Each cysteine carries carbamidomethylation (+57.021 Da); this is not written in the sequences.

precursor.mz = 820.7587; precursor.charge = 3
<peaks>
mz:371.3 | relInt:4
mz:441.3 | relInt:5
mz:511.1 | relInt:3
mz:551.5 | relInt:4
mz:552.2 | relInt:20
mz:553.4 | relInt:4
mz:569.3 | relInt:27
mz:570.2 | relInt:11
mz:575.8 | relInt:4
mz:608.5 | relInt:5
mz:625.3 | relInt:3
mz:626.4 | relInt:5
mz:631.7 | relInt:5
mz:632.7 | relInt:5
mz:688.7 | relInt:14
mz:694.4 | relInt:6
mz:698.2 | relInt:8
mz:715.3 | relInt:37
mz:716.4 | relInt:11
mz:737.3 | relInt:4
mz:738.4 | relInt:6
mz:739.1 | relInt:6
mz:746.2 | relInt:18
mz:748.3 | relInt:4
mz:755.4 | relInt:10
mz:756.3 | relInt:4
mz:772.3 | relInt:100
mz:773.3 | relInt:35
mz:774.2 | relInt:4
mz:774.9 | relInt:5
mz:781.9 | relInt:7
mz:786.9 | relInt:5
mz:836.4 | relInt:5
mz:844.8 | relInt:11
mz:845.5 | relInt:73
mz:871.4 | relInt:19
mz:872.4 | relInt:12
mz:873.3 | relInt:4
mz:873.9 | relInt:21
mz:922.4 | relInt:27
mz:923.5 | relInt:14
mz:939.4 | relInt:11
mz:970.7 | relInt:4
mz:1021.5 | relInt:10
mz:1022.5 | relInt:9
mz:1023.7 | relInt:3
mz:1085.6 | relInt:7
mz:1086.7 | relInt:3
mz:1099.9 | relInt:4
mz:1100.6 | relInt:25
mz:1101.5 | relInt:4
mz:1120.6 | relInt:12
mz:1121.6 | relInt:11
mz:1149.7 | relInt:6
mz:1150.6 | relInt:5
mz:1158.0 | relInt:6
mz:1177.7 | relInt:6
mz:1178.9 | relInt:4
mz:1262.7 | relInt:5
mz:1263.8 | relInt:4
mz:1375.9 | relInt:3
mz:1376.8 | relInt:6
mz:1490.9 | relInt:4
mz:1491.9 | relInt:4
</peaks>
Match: AIANAQPGSEPLLIDVVGPDQINE, probability 90%
Elemental formula: C107H174N28O38 | Monoisotopic mass: 2459.2544 Da | Mass error: -0.0 ppm | Explained intensity: 65% | Order taken from the database: A1-A5, P7-E10, P11-L12, P19-I22, N23-E24
Peak assignments: 772.3: y7 | 715.3: y6 | 773.3: y7 M+1 | 569.3: b6 | 922.4: b10-NH3 or b19^2 | 1100.6: b22^2 | 873.9: b18^2 | 552.2: b6-NH3 | 871.4: y8 | 746.2: b15^2 | 688.7: b14^2 | 872.4: y8 M+1 | 716.4: y6 M+1 | 939.4: b10 | 570.2: b6 M+1 | 844.8: b17^2 | 755.4: y7-NH3 | 698.2: y6-NH3 | 1085.6: y10 | 1149.7: b12 | 631.7: b13^2 | 441.3: b5 | 1262.7: b13 | 1150.6: b12 M+1 | 1490.9: b15 | 1263.8: b13 M+1 | 553.4: b6-NH3 M+1 | 756.3: y7-NH3 M+1 | 1491.9: b15 M+1 | 1375.9: b14 | 1086.7: y10 M+1

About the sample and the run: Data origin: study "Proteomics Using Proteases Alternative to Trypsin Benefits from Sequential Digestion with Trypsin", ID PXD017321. Sample source (organism): Schizosaccharomyces pombe OY26. Sample details: strain: oy26; material: whole cell lysate; extract: in-gel digest with GluC. The proteins underwent Glu-C digestion. The fragmentation method was CID, and the measurements were made on LTQ Orbitrap Elite. Fragments were measured at unit resolution, so match them within 0.5 m/z.